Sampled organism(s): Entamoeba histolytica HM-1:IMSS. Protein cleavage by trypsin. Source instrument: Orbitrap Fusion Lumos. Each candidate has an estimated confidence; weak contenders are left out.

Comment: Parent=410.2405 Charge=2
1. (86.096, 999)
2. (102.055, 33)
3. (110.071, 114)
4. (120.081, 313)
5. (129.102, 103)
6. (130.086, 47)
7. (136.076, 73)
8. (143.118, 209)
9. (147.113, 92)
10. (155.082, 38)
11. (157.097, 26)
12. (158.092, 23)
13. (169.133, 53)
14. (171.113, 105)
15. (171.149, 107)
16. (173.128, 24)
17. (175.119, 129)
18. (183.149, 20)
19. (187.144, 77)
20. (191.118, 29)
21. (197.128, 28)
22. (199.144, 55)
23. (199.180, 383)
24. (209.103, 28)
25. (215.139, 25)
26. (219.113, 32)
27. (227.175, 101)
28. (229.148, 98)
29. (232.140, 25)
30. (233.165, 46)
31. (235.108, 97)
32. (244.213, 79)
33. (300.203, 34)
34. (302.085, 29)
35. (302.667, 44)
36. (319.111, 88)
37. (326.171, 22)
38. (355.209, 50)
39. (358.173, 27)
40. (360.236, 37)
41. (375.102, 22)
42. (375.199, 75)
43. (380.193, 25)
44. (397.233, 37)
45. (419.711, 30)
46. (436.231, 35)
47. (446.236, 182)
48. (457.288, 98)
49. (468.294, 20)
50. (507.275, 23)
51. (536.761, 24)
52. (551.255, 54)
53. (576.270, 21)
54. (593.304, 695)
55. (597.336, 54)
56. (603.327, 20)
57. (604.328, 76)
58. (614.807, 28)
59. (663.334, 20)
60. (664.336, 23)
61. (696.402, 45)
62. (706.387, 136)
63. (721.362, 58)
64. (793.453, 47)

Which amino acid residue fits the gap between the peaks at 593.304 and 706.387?
The observed gap, 113.083, agrees with the residue mass of leucine or isoleucine (L/I), 113.084.

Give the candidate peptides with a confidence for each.
LLFAAER
Assignment confidence: 99%

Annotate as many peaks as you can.
86.096: imm L/I; 102.055: imm E; 120.081: imm F; 158.092: y1-NH3; 175.119: y1; 191.118: int. FA-CO; 199.180: a2; 219.113: int. FA; 227.175: b2; 358.173: y3-NH3; 375.199: y3; 446.236: y4; 593.304: y5; 706.387: y6

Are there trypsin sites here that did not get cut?
Zero missed sites.